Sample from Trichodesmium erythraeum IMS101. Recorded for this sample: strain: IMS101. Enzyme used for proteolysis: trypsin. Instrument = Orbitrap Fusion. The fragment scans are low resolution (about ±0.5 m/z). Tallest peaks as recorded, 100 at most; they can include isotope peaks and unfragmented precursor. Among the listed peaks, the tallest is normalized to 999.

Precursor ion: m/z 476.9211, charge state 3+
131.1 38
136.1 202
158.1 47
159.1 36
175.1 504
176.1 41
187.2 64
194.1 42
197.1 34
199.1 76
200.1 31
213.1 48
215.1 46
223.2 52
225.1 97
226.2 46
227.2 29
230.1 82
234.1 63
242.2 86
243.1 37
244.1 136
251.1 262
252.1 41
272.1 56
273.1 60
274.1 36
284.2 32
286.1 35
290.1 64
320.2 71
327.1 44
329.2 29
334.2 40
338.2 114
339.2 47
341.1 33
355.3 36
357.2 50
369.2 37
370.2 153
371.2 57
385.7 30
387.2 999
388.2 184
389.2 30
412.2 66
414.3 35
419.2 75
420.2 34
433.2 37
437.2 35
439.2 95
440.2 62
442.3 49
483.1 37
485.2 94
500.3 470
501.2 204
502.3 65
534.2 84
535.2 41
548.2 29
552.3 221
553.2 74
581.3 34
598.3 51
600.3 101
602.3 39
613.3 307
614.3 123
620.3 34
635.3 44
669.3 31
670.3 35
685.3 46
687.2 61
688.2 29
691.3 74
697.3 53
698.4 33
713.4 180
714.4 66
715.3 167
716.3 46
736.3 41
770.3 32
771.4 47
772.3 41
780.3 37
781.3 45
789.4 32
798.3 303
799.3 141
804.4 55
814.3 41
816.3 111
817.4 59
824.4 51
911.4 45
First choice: LHSVDYTIIPDR
Confidence in the match: firm
PTMs: none
Theoretical neutral mass: 1427.7409 Da
Mass error: +0.4 ppm
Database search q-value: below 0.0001
Protein match: UDP-N-acetylglucosamine 1-carboxyvinyltransferase (murA, Q10ZM1)
Position in protein: 255-266
Observed mass: 1427.741 Da
Residues the ladder does not order: L1-H2
Annotated peaks: 136.1 [immonium Y]; 175.1 [y1]; 223.2 [a2]; 251.1 [b2]; 272.1 [y2-H2O]; 290.1 [y2]; 320.2 [b3-H2O]; 338.2 [b3]; 369.2 [y3-H2O]; 370.2 [y3-NH3]; 387.2 [y3]; 388.2 [y3 iso1]; 419.2 [b4-H2O]; 437.2 [b4]; 439.2 [y7 2+]; 500.3 [y4]; 501.2 [y4 iso1]; 534.2 [b5-H2O]; 552.3 [b5]; 553.2 [b5 iso1]; 613.3 [y5]; 614.3 [y5 iso1]; 715.3 [b6]; 716.3 [b6 iso1]; 816.3 [b7]; 817.4 [b7 iso1]